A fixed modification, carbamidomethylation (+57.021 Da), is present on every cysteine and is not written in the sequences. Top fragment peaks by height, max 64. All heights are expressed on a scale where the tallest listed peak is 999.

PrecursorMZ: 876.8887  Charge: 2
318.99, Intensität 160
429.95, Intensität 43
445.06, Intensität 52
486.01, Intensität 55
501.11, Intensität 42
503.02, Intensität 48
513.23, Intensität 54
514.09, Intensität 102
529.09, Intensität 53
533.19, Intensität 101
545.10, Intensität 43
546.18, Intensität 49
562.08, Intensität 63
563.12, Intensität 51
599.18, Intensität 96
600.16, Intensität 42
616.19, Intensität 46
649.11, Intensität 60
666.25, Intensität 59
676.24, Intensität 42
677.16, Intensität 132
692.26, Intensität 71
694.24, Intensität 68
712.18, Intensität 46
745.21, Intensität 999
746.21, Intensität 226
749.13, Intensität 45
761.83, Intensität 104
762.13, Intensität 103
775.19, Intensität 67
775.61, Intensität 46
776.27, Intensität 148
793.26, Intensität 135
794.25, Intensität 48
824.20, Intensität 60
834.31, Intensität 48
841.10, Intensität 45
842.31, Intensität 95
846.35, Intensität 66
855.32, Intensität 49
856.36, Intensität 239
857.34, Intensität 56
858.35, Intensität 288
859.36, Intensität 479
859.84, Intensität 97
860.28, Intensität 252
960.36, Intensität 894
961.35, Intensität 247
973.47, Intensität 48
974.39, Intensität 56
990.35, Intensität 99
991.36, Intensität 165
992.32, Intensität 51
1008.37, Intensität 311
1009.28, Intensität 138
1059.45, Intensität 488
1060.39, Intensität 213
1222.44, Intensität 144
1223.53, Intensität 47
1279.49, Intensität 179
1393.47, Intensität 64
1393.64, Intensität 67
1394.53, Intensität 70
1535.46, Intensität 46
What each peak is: 513.23 (b5-H2O), 514.09 (b5-NH3), 533.19 (y5), 666.25 (a6), 676.24 (b6-H2O), 677.16 (b6-NH3), 694.24 (b6), 745.21 (y7), 746.21 (y7 isotope), 761.83 (y14++), 775.19 (b7-H2O), 776.27 (b7-NH3), 793.26 (b7), 794.25 (b7 isotope), 855.32 (y8-H2O), 856.36 (y8-NH3), 857.34 (y8-NH3 isotope), 960.36 (y9), 961.35 (y9 isotope), 990.35 (b9-H2O), 991.36 (b9-NH3), 992.32 (b9-NH3 isotope), 1008.37 (b9), 1009.28 (b9 isotope), 1059.45 (y10), 1060.39 (y10 isotope), 1222.44 (y11), 1223.53 (y11 isotope), 1279.49 (y12), 1393.64 (y13), 1394.53 (y13 isotope), 1535.46 (b14)
Potential peptides: {"MVENGYVSQPDGEEAK": 0.99}
PTMs: none
Elemental formula: C73H113N19O29S
Calculated monoisotopic mass: 1751.7672 Da
Matched intensity: 67%
Backbone bonds with an ion: 9 of 15
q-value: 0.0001
Precursor neutral mass: 1751.763 Da

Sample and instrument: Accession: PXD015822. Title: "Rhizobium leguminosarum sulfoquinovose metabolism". The sample was obtained from Rhizobium cf. leguminosarum. Sample conditions: material: whole cell lysate; treatment: sulfoquinovose. Cleaved with trypsin. The measurements used LTQ Orbitrap Elite as the mass spectrometer and CID for fragmentation. Fragments were measured at unit resolution, so match them within 0.5 m/z.